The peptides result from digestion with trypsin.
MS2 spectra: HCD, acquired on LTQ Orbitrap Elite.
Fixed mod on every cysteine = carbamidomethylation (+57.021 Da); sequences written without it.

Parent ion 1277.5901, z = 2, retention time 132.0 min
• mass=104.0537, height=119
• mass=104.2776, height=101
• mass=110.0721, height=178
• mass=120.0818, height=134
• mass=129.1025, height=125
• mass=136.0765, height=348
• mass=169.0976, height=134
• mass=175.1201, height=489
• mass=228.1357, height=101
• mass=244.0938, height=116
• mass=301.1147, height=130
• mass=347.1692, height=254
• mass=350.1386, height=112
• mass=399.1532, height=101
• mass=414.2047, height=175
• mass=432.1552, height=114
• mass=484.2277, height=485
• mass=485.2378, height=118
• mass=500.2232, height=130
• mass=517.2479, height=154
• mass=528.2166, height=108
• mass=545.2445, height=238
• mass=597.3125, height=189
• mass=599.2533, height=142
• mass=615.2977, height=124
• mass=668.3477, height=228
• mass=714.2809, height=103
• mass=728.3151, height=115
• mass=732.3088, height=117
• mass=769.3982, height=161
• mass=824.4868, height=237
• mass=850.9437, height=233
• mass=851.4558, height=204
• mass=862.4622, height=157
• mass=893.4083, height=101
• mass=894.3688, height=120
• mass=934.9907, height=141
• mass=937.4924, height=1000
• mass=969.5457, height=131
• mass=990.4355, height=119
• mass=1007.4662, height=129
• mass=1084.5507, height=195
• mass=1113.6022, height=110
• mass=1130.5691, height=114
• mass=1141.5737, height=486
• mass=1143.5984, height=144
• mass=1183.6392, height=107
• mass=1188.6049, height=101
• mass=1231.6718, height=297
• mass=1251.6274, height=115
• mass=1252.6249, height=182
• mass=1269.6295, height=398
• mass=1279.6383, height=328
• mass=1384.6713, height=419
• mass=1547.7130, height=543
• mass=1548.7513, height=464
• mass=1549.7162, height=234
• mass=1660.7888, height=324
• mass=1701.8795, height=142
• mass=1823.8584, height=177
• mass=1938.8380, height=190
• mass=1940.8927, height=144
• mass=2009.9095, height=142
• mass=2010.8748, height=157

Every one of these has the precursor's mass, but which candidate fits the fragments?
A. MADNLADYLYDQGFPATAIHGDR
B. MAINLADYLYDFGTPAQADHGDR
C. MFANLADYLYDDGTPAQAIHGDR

Pick A, MADNLADYLYDQGFPATAIHGDR.

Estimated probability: 0.99
Ions assigned:
937.4924 y9
1547.7130 y14
175.1201 y1
1141.5737 y11
484.2277 y4
1384.6713 y13
1269.6295 y12
136.0765 immonium Y
1660.7888 y15
347.1692 y3
545.2445 b5
668.3477 y6
1084.5507 y10
597.3125 y5
1252.6249 y12-NH3
110.0721 immonium H
1823.8584 y16
769.3982 y7
517.2479 a5
599.2533 b6-NH3
2009.9095 y18
169.0976 internal PA
120.0818 immonium F
301.1147 internal ADN
1007.4662 b9
894.3688 b8
990.4355 b9-NH3
104.0537 immonium M
244.0938 internal DQ
1251.6274 y12-H2O
432.1552 b4
350.1386 internal ADY
528.2166 b5-NH3
714.2809 b7-NH3
228.1357 internal NL